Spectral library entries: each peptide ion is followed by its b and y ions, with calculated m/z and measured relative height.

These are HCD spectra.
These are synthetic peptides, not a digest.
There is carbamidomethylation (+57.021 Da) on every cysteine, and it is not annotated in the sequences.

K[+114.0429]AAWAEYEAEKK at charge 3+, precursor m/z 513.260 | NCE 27
147.113/26.0% [y1]
275.208/33.0% [y2]
286.153/6.0% [b4++]
302.669/7.0% [y5++]
314.182/13.0% [b2]
321.672/5.0% [b5++]
384.200/58.0% [y6++]
385.219/21.0% [b3]
386.193/3.0% [b6++]
404.250/11.0% [y3]
448.722/13.0% [y7++]
475.287/38.0% [y4]
484.240/15.0% [y8++]
571.299/39.0% [b4]
577.280/20.0% [y9++]
604.330/71.0% [y5]
612.798/39.0% [y10++]
642.336/63.0% [b5]
648.317/46.0% [y11++]
696.333/4.0% [b11++]
767.393/100.0% [y6]
771.378/71.0% [b6]
896.436/36.0% [y7]
934.442/14.0% [b7]
967.473/28.0% [y8]
1063.484/5.0% [b8]
1153.552/4.0% [y9]
1263.564/4.0% [b10]

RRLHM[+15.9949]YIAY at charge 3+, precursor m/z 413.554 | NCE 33
182.081/90.0% [y1]
253.118/17.0% [y2]
282.180/17.0% [b4++]
355.698/44.0% [b5++]
426.294/1.0% [b3]
437.229/100.0% [b6++]
493.771/49.0% [b7++]
529.290/21.0% [b8++]
563.352/1.0% [b4]
873.451/1.0% [b6]

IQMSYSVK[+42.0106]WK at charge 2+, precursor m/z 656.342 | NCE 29
147.113/4.0% [y1]
242.150/71.0% [b2]
333.192/10.0% [y2]
373.190/6.0% [b3]
460.222/2.0% [b4]
503.298/18.0% [y3]
599.800/2.0% [y9++]
602.366/6.0% [y4]
689.398/20.0% [y5]
852.461/19.0% [y6]
939.493/42.0% [y7]
1070.534/100.0% [y8]
1198.593/5.0% [y9]

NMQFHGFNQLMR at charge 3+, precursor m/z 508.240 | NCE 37
175.119/51.0% [y1]
246.091/7.0% [b2]
306.159/42.0% [y2]
374.149/2.0% [b3]
419.243/30.0% [y3]
501.751/34.0% [y8++]
547.302/17.0% [y4]
575.285/3.0% [y9++]
661.345/26.0% [y5]
715.298/2.0% [b6]
808.413/20.0% [y6]
865.435/100.0% [y7]
1002.494/28.0% [y8]
1149.562/7.0% [y9]

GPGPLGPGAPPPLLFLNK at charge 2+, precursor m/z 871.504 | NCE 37
147.113/14.0% [y1]
155.081/37.0% [b2]
212.103/29.0% [b3]
261.156/60.0% [y2]
309.156/13.0% [b4]
374.240/25.0% [y3]
422.240/29.0% [b5]
479.261/24.0% [b6]
519.821/7.0% [y9++]
521.308/26.0% [y4]
576.314/4.0% [b7]
632.377/1.0% [y12++]
633.336/5.0% [b8]
634.392/13.0% [y5]
704.373/37.0% [b9]
747.476/1.0% [y6]
801.425/8.0% [b10]
844.529/18.0% [y7]
898.478/2.0% [b11]
941.582/41.0% [y8]
1038.635/100.0% [y9]
1108.615/20.0% [b13]
1166.693/3.0% [y11]
1221.699/8.0% [b14]
1263.746/15.0% [y12]
1320.767/9.0% [y13]
1368.767/2.0% [b15]

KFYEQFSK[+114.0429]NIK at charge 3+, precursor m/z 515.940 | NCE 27
147.113/31.0% [y1]
260.197/10.0% [y2]
276.171/9.0% [b2]
284.642/3.0% [b4++]
308.692/3.0% [y4++]
348.671/11.0% [b5++]
352.208/18.0% [y5++]
374.240/27.0% [y3]
422.205/5.0% [b6++]
425.743/24.0% [y6++]
439.234/16.0% [b3]
465.721/4.0% [b7++]
489.772/3.0% [y7++]
554.293/3.0% [y8++]
568.277/41.0% [b4]
586.790/2.0% [b8++]
616.378/45.0% [y4]
635.825/10.0% [y9++]
643.812/5.0% [b9++]
696.335/51.0% [b5]
700.354/5.0% [b10++]
703.410/100.0% [y5]
709.359/11.0% [y10++]
843.404/11.0% [b6]
850.478/38.0% [y6]
930.436/3.0% [b7]
978.537/5.0% [y7]
1107.579/4.0% [y8]

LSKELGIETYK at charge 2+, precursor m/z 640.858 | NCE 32
147.113/23.0% [y1]
201.123/10.0% [b2]
310.176/21.0% [y2]
329.218/11.0% [b3]
371.229/3.0% [b7++]
411.224/30.0% [y3]
458.261/38.0% [b4]
540.266/23.0% [y4]
540.800/65.0% [y9++]
571.345/12.0% [b5]
584.316/56.0% [y10++]
628.366/7.0% [b6]
653.350/10.0% [y5]
710.372/84.0% [y6]
823.456/86.0% [y7]
952.499/100.0% [y8]
971.541/4.0% [b9]
1080.594/22.0% [y9]
1167.626/17.0% [y10]

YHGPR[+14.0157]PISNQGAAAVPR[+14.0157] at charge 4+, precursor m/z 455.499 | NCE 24
189.135/4.0% [y1]
193.132/2.0% [y3++]
228.650/1.0% [y4++]
264.169/9.0% [y5++]
286.187/29.0% [y2]
301.130/11.0% [b2]
346.182/3.0% [b9+++]
358.151/2.0% [b3]
385.256/25.0% [y3]
388.868/17.0% [b10+++]
407.876/21.0% [b11+++]
418.232/7.0% [b7++]
431.555/5.0% [b12+++]
455.234/11.0% [b13+++]
456.293/55.0% [y4]
461.748/4.0% [b8++]
518.770/32.0% [b9++]
527.330/57.0% [y5]
582.799/13.0% [b10++]
598.367/14.0% [y6]
611.310/100.0% [b11++]
625.320/1.0% [b5]
646.828/55.0% [b12++]
655.389/11.0% [y7]
682.347/22.0% [b13++]
717.865/9.0% [b14++]
922.489/1.0% [b8]

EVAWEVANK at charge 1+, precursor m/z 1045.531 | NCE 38
147.113/20.4% [y1]
229.118/80.6% [b2]
261.156/54.1% [y2]
300.155/100.0% [b3]
332.193/58.2% [y3]
431.261/33.7% [y4]
486.235/59.2% [b4]
560.304/13.3% [y5]
615.277/39.8% [b5]
746.383/10.2% [y6]

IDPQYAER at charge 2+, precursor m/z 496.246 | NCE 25
229.118/8.0% [b2]
375.199/2.0% [y3]
382.190/100.0% [y6++]
439.704/5.0% [y7++]
538.262/8.0% [y4]
666.321/4.0% [y5]
763.373/24.0% [y6]
878.400/3.0% [y7]

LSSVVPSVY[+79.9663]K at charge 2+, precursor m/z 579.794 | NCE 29
147.113/1.0% [y1]
201.123/11.0% [b2]
288.155/3.0% [b3]
337.151/4.0% [y5++]
386.686/3.0% [y6++]
387.224/7.0% [b4]
390.142/7.0% [y2]
479.736/1.0% [y8++]
486.292/3.0% [b5]
489.211/3.0% [y3]
576.243/4.0% [y4]
673.296/100.0% [y5]
772.364/27.0% [y6]
871.432/6.0% [y7]
958.465/17.0% [y8]
1045.497/10.0% [y9]

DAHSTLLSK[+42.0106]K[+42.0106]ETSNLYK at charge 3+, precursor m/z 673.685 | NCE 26
147.113/25.0% [y1]
310.176/29.0% [y2]
324.130/8.0% [b3]
411.162/3.0% [b4]
423.260/12.0% [y3]
512.210/10.0% [b5]
512.769/26.0% [y8++]
537.303/10.0% [y4]
583.314/17.0% [b10++]
597.822/26.0% [y9++]
624.335/21.0% [y5]
625.294/36.0% [b6]
641.338/21.0% [y10++]
697.880/3.0% [y11++]
725.383/55.0% [y6]
738.378/62.0% [b7]
825.410/23.0% [b8]
854.425/100.0% [y7]
855.439/43.0% [b15++]
995.516/14.0% [b9]
1024.531/62.0% [y8]
1165.621/8.0% [b10]
1194.636/8.0% [y9]
1281.668/7.0% [y10]

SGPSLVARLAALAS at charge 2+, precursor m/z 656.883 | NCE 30
106.050/10.0% [y1]
145.061/2.0% [b2]
177.087/40.0% [y2]
242.114/6.0% [b3]
290.171/9.0% [y3]
329.146/9.0% [b4]
361.208/5.0% [y4]
384.722/7.0% [b8++]
441.264/15.0% [b9++]
442.230/16.0% [b5]
476.782/52.0% [b10++]
512.301/93.0% [b11++]
541.298/7.0% [b6]
568.843/18.0% [b12++]
584.856/10.0% [y12++]
604.362/5.0% [b13++]
612.335/3.0% [b7]
701.430/9.0% [y7]
768.436/11.0% [b8]
772.468/36.0% [y8]
871.536/58.0% [y9]
881.520/11.0% [b9]
952.557/36.0% [b10]
984.620/14.0% [y10]
1023.595/100.0% [b11]
1071.652/9.0% [y11]
1136.679/36.0% [b12]
1168.705/1.0% [y12]
1207.716/2.0% [b13]

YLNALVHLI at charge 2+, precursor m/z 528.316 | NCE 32
132.102/2.0% [y1]
245.186/9.0% [y2]
277.155/48.0% [b2]
382.245/100.0% [y3]
391.198/18.0% [b3]
406.227/5.0% [b7++]
462.235/8.0% [b4]
481.313/29.0% [y4]
575.319/2.0% [b5]
594.397/20.0% [y5]
665.434/23.0% [y6]
674.387/1.0% [b6]
779.477/83.0% [y7]
811.446/3.0% [b7]
892.561/16.0% [y8]